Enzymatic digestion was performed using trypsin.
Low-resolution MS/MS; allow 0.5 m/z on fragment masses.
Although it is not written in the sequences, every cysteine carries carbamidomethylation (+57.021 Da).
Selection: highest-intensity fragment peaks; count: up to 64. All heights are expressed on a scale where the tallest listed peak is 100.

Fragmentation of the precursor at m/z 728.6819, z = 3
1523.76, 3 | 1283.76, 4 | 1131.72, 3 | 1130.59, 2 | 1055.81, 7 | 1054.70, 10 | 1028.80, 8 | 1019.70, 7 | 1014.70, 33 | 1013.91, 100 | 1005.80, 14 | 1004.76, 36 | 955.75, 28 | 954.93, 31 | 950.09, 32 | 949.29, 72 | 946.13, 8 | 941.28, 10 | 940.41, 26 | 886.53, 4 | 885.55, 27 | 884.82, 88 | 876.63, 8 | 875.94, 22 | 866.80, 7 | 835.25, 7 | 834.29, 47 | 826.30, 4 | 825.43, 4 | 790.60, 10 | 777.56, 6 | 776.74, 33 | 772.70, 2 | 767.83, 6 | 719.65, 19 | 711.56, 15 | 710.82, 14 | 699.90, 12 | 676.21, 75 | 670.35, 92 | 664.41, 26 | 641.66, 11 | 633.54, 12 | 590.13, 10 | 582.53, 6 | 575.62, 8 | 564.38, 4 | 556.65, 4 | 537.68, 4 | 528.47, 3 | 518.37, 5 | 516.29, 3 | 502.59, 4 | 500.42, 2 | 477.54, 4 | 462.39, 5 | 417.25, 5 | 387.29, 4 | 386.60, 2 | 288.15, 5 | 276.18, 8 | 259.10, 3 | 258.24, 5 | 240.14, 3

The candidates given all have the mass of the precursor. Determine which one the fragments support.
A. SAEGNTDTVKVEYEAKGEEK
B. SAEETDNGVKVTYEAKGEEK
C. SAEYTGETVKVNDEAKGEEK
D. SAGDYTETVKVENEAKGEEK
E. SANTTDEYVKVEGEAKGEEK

B.

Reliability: almost certain, 99%
Explained peaks: 258.24 y2-H2O, 276.18 y2, 288.15 b3, 417.25 b4, 462.39 y4, 516.29 b10^2+, 590.13 y5 or y16^3+, 641.66 y11^2+, 676.21 y18^3+, 699.90 y19^3+, 710.82 y13-H2O^2+ or y13-NH3^2+, 719.65 y13^2+, 776.74 y14^2+, 790.60 y7, 834.29 y15^2+, 875.94 y16-NH3^2+ or y16-H2O^2+, 884.82 y16^2+, 885.55 b9-H2O, 886.53 b9-H2O 13C, 940.41 y17-NH3^2+ or y17-H2O^2+, 946.13 b18-H2O^2+, 949.29 y17^2+, 954.93 b18^2+, 1013.91 y18^2+, 1019.70 b19^2+, 1054.70 y9, 1055.81 y9 13C, 1130.59 b11, 1523.76 b14